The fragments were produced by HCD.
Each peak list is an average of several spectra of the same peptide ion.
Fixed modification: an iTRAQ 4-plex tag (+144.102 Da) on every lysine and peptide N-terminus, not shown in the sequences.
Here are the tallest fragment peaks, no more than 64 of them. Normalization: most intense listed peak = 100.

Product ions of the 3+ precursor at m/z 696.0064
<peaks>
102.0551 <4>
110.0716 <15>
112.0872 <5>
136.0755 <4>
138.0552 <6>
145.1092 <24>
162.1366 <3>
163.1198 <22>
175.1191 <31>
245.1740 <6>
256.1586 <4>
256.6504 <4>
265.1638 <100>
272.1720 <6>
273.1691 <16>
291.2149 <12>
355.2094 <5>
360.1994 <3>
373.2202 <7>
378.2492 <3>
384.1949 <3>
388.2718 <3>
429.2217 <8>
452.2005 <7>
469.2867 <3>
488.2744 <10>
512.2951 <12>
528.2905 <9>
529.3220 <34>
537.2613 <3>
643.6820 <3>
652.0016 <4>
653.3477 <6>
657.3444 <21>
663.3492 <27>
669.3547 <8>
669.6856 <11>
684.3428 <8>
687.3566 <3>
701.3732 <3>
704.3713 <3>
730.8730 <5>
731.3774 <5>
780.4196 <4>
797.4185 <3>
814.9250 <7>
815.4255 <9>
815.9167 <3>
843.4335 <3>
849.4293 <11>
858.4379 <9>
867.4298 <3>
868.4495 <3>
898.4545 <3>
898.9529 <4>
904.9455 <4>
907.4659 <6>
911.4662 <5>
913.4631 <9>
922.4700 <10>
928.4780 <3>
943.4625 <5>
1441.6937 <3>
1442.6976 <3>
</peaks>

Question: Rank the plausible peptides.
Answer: {"QSS[Phospho]VSSTASVNLGDPTRR": "highly likely, 95%"}

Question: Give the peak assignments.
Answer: {"imm. R-17": 112.0872, "intact tag": 145.1092, "y1": 175.1191, "a1": 245.1740, "y4-18^2": 256.1586, "y4-17^2": 256.6504, "y4^2": 265.1638, "b1": 273.1691, "PTR internal": 355.2094, "b2": 360.1994, "b3-98": 429.2217, "y4-17": 512.2951, "b4-98": 528.2905, "y4": 529.3220, "p-98^3": 663.3492, "y6-17": 684.3428, "y13^2": 687.3566, "y6": 701.3732, "y14^2": 730.8730, "y14^2 M+1": 731.3774, "y15^2": 780.4196, "y7-17": 797.4185, "y16-98^2": 814.9250, "y16-98^2 M+1": 815.4255, "y16-98^2 M+2": 815.9167, "y17-98^2": 858.4379, "b17-98^2": 907.4659, "y8-17": 911.4662, "y8": 928.4780, "b13": 1442.6976}

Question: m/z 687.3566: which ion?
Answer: Ion: y13^2. m/z: 687.3566. Corresponds to the last 13 residues (STASVNLGDPTRR), charge 2+.

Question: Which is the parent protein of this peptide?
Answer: Erbin (Erbin, Q80TH2), residues 1075 to 1092.

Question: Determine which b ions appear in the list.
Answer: b1, b2 and b13.